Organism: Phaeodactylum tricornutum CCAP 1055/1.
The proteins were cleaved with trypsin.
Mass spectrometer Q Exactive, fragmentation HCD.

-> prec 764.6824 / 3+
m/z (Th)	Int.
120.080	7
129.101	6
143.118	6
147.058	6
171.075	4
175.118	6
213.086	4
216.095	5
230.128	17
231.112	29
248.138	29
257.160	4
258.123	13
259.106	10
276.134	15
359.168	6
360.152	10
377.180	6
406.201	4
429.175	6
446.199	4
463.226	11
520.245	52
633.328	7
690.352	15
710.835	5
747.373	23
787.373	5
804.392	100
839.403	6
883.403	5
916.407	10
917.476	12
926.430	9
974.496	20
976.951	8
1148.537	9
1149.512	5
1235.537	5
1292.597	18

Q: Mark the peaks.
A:
175.12: y1 +R
406.20: y4 +GSS
463.23: y5 +G
520.25: y6 +G
633.33: y7 +I
690.35: y8 +G
747.37: y9 +G
804.39: y10 +G
917.48: y11 +I
974.50: y12 +G
1148.54: y13 +C(+71.04)
1292.60: y15 +GS
276.13: b2 +QF
377.18: b3 +T
787.37: y10-NH3
258.12: b2-H2O
259.11: b2-NH3
359.17: b3-H2O
360.15: b3-NH3
446.20: b4-H2O
248.14: a2
120.08: immonium F

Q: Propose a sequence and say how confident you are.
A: QFTSSSSM(+15.99)KGSC(+71.04)GIGGGIGGGSSR, probability 90%

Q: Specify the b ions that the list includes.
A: b2 and b3.

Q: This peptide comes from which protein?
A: Keratin, type I cytoskeletal 14 (KRT14, P02533, Homo sapiens), residues 7 to 30; number of other genes with the same peptide: 1.

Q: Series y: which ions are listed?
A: y1, y4, y5, y6, y7, y8, y9, y10, y11, y12, y13 and y15.